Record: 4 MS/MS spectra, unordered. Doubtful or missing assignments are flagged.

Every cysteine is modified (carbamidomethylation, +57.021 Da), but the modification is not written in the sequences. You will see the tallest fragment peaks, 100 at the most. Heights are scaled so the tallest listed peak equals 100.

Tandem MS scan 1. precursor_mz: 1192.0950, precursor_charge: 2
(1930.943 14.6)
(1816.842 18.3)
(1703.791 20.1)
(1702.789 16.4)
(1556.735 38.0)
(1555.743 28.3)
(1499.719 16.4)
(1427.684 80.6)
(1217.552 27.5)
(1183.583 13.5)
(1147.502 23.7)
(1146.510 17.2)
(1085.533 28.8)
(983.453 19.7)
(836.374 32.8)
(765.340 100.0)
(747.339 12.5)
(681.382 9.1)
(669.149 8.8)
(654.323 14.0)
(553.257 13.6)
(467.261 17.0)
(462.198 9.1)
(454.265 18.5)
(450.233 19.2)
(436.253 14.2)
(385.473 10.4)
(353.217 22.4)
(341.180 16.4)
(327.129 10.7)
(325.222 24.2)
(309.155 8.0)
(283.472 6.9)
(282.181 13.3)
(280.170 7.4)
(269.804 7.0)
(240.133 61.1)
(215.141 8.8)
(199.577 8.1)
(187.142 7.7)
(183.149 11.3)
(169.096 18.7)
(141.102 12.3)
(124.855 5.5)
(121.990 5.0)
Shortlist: unidentified

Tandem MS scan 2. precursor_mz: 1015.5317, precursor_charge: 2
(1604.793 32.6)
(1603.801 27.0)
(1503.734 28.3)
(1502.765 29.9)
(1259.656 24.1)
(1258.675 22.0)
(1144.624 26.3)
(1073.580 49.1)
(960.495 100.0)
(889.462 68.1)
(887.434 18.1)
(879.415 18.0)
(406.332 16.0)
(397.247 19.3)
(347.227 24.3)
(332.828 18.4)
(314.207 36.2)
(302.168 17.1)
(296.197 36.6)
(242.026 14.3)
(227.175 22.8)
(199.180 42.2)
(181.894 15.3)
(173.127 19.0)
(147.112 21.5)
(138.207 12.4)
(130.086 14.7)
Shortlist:
* LISLTDENALAGNEELTVK, probability 99%
Modifications: none
Precursor error: -4.5 ppm
Explained intensity: 70%
Fragment matches:
y1-NH3: 130.09
y1: 147.11
a2: 199.18
b2: 227.18
b3-H2O: 296.20
internal-SLT: 302.17
b3: 314.21
y3: 347.23
y8: 889.46
y9: 960.50
y10: 1073.58
y11: 1144.62
y12: 1258.68
y15: 1603.80
y15 isotope: 1604.79

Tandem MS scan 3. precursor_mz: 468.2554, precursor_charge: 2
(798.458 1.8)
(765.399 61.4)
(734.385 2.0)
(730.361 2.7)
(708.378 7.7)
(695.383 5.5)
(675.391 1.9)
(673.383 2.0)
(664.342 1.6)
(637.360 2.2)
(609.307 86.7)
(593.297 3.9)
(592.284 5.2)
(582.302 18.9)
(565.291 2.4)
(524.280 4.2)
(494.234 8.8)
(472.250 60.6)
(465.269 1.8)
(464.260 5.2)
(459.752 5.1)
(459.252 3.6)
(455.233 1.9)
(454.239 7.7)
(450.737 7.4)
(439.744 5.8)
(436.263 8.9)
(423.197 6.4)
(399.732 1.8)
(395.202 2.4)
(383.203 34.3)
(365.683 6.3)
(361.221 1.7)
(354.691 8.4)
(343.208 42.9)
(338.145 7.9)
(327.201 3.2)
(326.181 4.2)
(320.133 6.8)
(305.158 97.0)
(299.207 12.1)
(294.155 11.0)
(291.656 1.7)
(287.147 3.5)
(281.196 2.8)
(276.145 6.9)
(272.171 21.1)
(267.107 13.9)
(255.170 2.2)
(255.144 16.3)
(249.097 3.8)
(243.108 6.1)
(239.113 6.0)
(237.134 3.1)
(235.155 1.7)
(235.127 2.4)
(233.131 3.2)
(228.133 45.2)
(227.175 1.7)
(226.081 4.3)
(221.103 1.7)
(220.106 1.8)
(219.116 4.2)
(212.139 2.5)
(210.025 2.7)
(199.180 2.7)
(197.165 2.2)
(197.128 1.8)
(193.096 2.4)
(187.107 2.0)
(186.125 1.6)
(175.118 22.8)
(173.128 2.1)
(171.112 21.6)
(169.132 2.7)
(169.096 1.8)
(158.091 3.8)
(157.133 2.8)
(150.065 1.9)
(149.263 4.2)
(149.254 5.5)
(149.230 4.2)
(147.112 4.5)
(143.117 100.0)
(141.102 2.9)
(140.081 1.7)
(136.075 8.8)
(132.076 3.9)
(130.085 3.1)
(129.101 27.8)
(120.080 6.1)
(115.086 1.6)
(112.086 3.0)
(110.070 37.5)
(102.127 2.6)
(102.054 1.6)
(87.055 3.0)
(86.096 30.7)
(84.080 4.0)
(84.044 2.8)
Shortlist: not identified

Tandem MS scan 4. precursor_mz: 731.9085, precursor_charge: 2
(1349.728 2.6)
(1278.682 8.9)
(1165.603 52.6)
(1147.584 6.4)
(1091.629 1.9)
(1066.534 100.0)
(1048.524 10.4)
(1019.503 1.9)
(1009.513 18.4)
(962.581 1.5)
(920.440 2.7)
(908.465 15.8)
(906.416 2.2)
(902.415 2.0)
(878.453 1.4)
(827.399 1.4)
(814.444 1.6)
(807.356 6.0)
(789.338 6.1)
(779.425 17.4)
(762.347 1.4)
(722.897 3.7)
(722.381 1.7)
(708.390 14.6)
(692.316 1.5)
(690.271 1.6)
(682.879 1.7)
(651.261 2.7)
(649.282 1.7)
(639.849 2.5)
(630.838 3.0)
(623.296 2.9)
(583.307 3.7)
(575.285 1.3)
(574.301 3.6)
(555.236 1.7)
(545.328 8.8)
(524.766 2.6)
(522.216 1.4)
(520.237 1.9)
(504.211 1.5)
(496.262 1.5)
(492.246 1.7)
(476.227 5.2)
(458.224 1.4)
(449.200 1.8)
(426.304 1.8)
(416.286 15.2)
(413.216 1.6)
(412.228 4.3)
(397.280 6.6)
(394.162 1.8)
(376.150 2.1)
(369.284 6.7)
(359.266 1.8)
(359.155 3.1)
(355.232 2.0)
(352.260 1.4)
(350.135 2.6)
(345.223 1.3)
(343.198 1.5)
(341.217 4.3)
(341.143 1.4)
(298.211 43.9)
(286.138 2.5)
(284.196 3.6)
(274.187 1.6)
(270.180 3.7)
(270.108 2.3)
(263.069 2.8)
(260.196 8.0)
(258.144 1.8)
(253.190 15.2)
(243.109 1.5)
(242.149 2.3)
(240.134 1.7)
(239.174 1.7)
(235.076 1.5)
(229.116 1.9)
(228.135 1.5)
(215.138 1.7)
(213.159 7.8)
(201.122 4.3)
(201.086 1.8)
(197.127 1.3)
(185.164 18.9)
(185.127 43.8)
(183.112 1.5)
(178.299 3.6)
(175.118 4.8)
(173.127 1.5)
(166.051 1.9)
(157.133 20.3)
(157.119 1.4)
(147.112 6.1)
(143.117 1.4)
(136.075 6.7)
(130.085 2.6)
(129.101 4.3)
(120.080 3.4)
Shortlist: unidentified

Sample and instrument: Proteolytic enzyme: trypsin. Instrument for these spectra: Orbitrap Fusion Lumos.